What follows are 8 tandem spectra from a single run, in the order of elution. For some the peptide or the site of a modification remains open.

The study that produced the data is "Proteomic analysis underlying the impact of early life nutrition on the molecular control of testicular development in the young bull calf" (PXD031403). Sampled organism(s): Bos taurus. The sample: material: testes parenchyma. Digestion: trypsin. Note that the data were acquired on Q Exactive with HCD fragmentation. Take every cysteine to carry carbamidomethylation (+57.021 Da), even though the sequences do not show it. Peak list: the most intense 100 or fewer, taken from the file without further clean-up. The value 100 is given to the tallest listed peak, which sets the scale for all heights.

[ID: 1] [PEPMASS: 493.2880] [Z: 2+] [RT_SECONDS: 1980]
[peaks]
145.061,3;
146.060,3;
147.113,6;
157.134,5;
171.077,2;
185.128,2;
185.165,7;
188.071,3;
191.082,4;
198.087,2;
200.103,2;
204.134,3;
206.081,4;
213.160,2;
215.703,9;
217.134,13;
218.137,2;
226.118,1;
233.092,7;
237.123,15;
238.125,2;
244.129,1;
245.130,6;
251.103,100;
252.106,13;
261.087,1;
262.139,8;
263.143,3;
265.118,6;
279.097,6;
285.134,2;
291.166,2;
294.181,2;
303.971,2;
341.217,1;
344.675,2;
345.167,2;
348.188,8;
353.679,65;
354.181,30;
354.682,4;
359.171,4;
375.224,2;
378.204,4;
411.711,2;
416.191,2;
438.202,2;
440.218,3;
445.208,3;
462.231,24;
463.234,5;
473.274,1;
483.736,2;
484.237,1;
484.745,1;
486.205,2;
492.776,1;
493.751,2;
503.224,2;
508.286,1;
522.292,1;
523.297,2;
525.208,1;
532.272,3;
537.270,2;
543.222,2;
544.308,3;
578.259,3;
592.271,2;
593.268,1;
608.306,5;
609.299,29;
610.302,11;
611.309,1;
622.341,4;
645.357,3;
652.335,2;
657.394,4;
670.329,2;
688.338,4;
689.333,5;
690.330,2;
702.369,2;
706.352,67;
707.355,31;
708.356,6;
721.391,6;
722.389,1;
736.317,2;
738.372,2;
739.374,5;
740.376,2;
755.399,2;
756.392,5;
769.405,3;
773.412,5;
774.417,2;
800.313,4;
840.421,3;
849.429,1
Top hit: LVQLGQAEK
Est. probability: 90%
Close rivals: none close
Ion assignments:
  147.113 y1
  532.272 y5
  645.357 y6
  773.412 y7
  213.160 b2
  341.217 b3
  755.399 y7-18
  756.392 y7-17
  378.204 y7-18^2
  185.165 a2
  774.417 y7 M+1
Another precursor seems to contribute: DYPFNGSGK (2+, m/z 492.73): y2 204.134, b2 279.097, y3 291.166, y4 348.188, y5 462.231, y6 609.299, y7 706.352

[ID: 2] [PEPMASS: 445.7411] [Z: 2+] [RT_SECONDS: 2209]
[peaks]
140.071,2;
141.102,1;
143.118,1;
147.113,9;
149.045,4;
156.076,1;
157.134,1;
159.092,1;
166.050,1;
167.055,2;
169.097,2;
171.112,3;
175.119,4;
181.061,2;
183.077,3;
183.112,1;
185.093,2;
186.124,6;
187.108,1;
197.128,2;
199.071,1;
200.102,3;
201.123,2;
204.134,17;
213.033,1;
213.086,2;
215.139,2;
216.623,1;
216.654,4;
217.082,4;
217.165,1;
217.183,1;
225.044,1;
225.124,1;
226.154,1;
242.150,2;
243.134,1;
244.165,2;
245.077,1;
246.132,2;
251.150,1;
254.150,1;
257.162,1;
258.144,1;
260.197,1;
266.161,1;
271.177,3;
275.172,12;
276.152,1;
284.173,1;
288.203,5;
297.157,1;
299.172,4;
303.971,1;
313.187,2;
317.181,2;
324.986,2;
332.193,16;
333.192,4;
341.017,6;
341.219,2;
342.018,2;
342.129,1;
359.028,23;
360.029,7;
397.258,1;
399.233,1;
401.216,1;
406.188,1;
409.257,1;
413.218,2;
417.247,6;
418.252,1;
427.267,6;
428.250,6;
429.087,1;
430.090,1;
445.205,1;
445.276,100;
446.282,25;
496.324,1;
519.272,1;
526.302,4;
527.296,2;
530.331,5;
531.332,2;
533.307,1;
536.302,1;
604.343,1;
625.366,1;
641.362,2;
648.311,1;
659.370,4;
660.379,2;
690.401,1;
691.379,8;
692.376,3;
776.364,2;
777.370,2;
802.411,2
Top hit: AQSASLWK
Est. probability: 90%
Close rivals: none close
Ion assignments:
  147.113 y1
  333.192 y2
  533.307 y4
  604.343 y5
  691.379 y6
  200.102 b2
  802.411 y7-17
  401.216 y7-18^2
  183.077 b2-17
  159.092 Imm-W
  692.376 y6 M+1

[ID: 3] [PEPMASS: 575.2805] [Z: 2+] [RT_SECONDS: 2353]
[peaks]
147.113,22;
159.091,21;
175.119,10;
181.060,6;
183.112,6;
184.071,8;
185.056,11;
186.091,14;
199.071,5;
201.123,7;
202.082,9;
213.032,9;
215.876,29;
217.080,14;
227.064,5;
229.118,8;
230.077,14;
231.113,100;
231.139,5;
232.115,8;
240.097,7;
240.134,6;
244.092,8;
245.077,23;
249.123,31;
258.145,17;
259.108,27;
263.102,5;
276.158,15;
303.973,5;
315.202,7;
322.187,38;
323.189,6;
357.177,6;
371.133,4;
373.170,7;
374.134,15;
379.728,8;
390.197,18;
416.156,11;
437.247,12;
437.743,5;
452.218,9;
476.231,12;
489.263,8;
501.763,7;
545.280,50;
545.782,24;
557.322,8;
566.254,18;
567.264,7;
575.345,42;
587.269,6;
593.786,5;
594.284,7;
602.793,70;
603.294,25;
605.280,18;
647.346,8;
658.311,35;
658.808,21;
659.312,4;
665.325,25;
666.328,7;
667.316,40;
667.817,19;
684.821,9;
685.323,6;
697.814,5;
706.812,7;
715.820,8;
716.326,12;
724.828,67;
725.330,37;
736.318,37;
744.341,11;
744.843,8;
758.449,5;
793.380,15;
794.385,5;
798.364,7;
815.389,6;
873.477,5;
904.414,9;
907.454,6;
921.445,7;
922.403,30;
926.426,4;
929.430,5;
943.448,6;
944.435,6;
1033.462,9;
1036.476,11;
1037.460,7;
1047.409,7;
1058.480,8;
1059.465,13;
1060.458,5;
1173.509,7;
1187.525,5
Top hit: LDQQVEDFR
Est. probability: 90%
Close rivals: none close
Ion assignments:
  175.119 y1
  322.187 y2
  566.254 y4
  665.325 y5
  793.380 y6
  921.445 y7
  1036.476 y8
  229.118 b2
  357.177 b3
  904.414 y7-17
  452.218 y7-18^2
  201.123 a2
  323.189 y2 M+1
  666.328 y5 M+1
  794.385 y6 M+1
Another precursor seems to contribute: NDWMEAEEK (2+, m/z 576.24): y1 147.113, b2 230.077, y2 276.158, b3 416.156, y4 476.231, y5 605.280, y6 736.318, y7 922.403

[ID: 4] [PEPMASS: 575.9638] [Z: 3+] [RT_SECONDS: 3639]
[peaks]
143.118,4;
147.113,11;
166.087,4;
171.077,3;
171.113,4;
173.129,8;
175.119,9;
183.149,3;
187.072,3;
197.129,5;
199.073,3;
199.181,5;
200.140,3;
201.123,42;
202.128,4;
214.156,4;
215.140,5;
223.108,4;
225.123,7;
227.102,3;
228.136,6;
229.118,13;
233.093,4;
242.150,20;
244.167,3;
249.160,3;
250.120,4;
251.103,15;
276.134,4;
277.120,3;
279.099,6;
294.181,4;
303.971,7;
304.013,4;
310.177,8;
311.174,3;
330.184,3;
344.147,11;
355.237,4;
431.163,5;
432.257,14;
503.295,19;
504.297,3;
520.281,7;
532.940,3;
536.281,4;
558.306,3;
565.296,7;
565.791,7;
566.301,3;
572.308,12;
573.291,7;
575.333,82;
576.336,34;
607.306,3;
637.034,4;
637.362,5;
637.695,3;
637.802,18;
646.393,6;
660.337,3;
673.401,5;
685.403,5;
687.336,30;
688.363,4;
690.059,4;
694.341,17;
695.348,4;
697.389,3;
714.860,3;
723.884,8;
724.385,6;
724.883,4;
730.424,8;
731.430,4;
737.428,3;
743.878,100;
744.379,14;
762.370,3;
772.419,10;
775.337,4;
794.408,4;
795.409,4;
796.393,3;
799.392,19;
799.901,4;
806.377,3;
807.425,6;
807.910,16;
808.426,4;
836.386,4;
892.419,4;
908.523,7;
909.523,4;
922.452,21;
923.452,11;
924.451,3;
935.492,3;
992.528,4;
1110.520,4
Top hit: VAGLGPDADAEGGLAGTVR
Est. probability: 90%
Close rivals: none close
Ion assignments:
  175.119 y1
  432.257 y4
  503.295 y5
  673.401 y7
  730.424 y8
  171.113 b2
  228.136 b3
  796.393 b9
  1110.520 b13
  607.306 y13-18^2
  143.118 a2
  200.140 a3
  504.297 y5 M+1
  731.430 y8 M+1
Another precursor seems to contribute: DIDISSPEFK (2+, m/z 575.79): y1 147.113, b2 229.118, y2 294.181, b3 344.147, y4 520.281, y6 694.341, y7 807.425, y8 922.452

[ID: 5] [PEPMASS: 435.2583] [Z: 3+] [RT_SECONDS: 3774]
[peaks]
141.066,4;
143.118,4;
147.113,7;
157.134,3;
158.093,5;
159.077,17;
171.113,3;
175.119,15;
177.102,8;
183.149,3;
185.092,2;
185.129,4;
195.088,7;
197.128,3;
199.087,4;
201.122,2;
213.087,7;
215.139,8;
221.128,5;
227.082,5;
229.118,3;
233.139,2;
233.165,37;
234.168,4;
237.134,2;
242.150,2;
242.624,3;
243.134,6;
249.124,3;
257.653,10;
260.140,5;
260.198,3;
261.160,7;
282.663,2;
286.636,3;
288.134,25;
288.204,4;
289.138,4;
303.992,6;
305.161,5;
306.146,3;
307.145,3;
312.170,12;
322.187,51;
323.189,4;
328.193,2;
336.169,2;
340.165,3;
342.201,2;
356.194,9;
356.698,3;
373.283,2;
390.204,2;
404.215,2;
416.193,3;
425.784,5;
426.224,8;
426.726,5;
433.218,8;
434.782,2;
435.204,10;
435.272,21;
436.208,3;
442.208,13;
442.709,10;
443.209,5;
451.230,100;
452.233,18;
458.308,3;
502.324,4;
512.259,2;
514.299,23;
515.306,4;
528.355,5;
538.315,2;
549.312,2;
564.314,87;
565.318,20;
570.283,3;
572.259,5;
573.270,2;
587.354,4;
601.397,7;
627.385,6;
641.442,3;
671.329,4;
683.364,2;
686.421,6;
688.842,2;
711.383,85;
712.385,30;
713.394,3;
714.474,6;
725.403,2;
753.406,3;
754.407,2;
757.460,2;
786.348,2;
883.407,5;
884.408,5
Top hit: SLEKETLELLK at M+1
Est. probability: 50%
Close rivals: M[Oxidation]SLLELVEILK (confidence 10%)
Different peptides fit this precursor.
Ion assignments (top candidate):
  147.113 y1
  260.198 y2
  373.283 y3
  502.324 y4
  201.122 b2
  570.283 b5-17
  671.329 b6-17
  336.169 b6-17^2

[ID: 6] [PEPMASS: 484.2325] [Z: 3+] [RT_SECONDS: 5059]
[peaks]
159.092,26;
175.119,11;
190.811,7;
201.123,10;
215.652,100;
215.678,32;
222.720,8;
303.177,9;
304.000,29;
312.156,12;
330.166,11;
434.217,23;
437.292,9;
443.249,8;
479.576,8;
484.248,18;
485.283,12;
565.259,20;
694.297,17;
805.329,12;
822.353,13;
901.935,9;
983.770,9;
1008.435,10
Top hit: VTEIWQEMMQR
Est. probability: 99%
Close rivals: none close
Ion assignments:
  175.119 y1
  303.177 y2
  434.217 y3
  565.259 y4
  694.297 y5
  822.353 y6
  1008.435 y7
  201.123 b2
  330.166 b3
  443.249 b4
  805.329 y6-17
  312.156 b3-18
  159.092 Imm-W

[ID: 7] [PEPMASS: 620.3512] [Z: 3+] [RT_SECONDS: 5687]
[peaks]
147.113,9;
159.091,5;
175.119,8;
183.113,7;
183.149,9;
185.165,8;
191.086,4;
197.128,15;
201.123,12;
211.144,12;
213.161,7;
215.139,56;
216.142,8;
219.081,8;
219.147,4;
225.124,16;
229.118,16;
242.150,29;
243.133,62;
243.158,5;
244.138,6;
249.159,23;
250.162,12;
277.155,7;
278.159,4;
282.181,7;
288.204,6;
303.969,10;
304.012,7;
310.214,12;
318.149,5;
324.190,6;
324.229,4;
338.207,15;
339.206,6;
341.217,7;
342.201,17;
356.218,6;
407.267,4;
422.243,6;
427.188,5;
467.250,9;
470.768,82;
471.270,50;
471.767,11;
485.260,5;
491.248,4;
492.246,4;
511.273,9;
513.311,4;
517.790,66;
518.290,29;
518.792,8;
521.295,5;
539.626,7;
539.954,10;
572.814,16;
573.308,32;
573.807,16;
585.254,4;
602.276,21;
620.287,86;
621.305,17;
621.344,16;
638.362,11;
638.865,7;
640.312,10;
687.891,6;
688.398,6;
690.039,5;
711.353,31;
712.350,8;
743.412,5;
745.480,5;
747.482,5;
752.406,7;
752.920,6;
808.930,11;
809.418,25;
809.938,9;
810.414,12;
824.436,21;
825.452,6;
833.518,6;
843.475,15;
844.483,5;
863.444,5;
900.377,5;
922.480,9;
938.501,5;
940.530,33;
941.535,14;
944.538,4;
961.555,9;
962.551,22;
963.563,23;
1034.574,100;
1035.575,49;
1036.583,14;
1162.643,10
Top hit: ELIEVLQPLIAEHQAR
Est. probability: 99%
Close rivals: none close
Ion assignments:
  175.119 y1
  511.273 y4
  640.312 y5
  711.353 y6
  824.436 y7
  1034.574 y9
  517.790 y9^2
  638.362 y11^2
  687.891 y12^2
  243.133 b2
  356.218 b3
  485.260 b4
  743.412 b13^2
  572.814 y10-18^2
  573.308 y10-17^2
  225.124 b2-18
  338.207 b3-18
  467.250 b4-18
  215.139 a2
  183.149 int. PL-28
  185.165 int. VL-28
  201.123 int. EV-28
  211.144 int. PL
  213.161 int. VL
  229.118 int. EV
  242.150 int. LQ
  324.190 int. IEV-18
  324.229 int. PLI
  341.217 int. VLQ
  342.201 int. IEV
  216.142 a2 M+1
  244.138 b2 M+1
  518.290 y9^2 M+1
  518.792 y9^2 M+2
  573.807 y10-17^2 M+1
  638.865 y11^2 M+1
  688.398 y12^2 M+1
  712.350 y6 M+1
  1035.575 y9 M+1
  1036.583 y9 M+2

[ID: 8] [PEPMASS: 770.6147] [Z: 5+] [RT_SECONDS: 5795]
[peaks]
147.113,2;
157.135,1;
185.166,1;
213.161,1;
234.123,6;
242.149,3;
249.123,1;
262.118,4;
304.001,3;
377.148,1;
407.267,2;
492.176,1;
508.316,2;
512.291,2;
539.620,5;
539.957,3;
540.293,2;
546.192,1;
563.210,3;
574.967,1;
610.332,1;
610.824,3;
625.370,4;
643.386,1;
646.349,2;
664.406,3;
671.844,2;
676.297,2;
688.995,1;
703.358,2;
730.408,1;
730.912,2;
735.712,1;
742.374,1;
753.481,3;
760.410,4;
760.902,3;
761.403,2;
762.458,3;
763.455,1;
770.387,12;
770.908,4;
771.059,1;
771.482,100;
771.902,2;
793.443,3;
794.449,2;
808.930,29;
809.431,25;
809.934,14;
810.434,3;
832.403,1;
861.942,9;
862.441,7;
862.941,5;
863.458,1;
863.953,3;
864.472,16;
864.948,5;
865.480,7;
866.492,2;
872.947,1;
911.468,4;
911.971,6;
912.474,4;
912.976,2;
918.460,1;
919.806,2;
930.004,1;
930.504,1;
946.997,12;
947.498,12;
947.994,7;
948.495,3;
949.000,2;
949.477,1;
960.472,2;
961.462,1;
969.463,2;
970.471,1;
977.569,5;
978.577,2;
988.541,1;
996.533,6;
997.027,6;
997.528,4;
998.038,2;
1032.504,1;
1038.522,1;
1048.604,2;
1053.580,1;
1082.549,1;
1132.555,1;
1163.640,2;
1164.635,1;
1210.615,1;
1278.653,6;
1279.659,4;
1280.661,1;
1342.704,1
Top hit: VLLEAHVPLPHGTDNEVAVLQPPLVQLHEGNPYPR
Est. probability: 99%
Close rivals: none close
Ion assignments:
  703.358 y6
  832.403 y7
  969.463 y8
  1082.549 y9
  1210.615 y10
  760.410 y13^2
  808.930 y14^2
  539.620 y14^3
  872.947 y15^2
  213.161 b2
  762.458 b7
  861.942 b16^2
  574.967 b16^3
  911.468 b17^2
  946.997 b18^2
  996.533 b19^2
  508.316 b5-18
  185.166 a2
  539.957 y14^3 M+1
  540.293 y14^3 M+2
  809.431 y14^2 M+1
  809.934 y14^2 M+2
  810.434 y14^2 M+3
  862.441 b16^2 M+1
  862.941 b16^2 M+2
  911.971 b17^2 M+1
  912.474 b17^2 M+2
  912.976 b17^2 M+3
  947.498 b18^2 M+1
  947.994 b18^2 M+2
  948.495 b18^2 M+3
  970.471 y8 M+1
  997.027 b19^2 M+1
  997.528 b19^2 M+2
  998.038 b19^2 M+3
Another precursor seems to contribute: NFDDAIAEGVTFIK (2+, m/z 770.39): y1 147.113, b2 262.118, b3 377.148, y3 407.267, b4 492.176, b5 563.210, y6 664.406, b6 676.297, y9 977.569, y10 1048.604, y11 1163.640